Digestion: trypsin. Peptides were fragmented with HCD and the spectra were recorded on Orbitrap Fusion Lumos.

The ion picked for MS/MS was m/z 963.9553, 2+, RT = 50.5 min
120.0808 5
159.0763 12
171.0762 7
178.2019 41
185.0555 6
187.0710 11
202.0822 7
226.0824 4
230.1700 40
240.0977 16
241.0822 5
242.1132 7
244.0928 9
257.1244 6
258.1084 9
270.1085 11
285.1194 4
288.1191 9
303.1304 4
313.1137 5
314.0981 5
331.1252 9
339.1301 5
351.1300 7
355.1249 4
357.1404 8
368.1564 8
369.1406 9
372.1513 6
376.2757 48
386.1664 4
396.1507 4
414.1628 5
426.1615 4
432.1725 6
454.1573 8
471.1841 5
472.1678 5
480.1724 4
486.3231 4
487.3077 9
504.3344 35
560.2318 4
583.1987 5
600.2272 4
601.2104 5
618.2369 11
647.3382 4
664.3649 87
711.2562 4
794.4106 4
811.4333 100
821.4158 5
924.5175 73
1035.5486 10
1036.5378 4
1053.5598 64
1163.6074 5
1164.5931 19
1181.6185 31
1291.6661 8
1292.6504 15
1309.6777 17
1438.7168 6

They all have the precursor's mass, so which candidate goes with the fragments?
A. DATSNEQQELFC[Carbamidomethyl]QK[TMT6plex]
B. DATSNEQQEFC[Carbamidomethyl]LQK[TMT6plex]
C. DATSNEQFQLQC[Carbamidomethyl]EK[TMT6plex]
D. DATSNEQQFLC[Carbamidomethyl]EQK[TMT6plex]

Chosen: A (DATSNEQQELFC[Carbamidomethyl]QK[TMT6plex]).

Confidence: 99%
Explained peaks:
- y1+, 376.2757
- y2+, 504.3344
- y3+, 664.3649
- y4+, 811.4333
- y5+, 924.5175
- y6+, 1053.5598
- y7+, 1181.6185
- y8+, 1309.6777
- y9+, 1438.7168
- b2+, 187.0710
- b3+, 288.1191
- b6+, 618.2369
- y2-H2O+, 486.3231
- y2-NH3+, 487.3077
- y3-NH3+, 647.3382
- y4-NH3+, 794.4106
- y6-H2O+, 1035.5486
- y6-NH3+, 1036.5378
- y7-H2O+, 1163.6074
- y7-NH3+, 1164.5931
- y8-H2O+, 1291.6661
- y8-NH3+, 1292.6504
- b3-H2O+, 270.1085
- b4-H2O+, 357.1404
- b5-H2O+, 471.1841
- b5-NH3+, 472.1678
- b6-H2O+, 600.2272
- b6-NH3+, 601.2104
- a2+, 159.0763
- internal SN, 202.0822
- internal NE-H2O, 226.0824
- internal EQ-H2O, 240.0977
- internal NE, 244.0928
- internal QQ, 257.1244
- internal EQ, 258.1084
- internal TSN-H2O, 285.1194
- internal TSN, 303.1304
- internal SNE-H2O, 313.1137
- internal SNE, 331.1252
- internal EQQ-H2O, 368.1564
- internal NEQ, 372.1513
- internal EQQ, 386.1664
- internal TSNE, 432.1725
- Imm-F, 120.0808
- cleaved tag, 230.1700